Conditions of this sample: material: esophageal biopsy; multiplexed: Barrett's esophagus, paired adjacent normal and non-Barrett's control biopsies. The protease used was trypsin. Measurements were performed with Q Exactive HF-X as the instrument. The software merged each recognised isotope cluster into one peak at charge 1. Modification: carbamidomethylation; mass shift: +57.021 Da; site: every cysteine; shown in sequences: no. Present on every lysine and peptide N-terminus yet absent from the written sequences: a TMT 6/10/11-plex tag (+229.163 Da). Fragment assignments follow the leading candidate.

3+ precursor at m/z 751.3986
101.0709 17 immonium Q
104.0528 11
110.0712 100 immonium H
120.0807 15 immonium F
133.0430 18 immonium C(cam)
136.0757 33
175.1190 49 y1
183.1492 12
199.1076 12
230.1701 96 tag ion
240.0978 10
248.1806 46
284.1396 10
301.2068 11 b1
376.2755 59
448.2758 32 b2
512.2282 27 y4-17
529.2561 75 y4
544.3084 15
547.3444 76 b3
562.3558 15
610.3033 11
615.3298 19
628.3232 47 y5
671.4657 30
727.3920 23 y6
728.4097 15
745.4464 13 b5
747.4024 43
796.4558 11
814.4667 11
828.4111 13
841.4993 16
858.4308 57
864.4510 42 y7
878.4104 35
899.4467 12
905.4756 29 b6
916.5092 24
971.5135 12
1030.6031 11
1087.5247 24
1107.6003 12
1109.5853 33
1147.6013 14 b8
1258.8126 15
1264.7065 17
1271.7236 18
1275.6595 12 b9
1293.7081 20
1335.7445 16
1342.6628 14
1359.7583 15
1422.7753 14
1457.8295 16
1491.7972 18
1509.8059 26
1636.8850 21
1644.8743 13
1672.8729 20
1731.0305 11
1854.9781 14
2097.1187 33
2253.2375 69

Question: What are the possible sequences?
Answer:
1) AFVPTCIEQIHVVPPCR (0.99)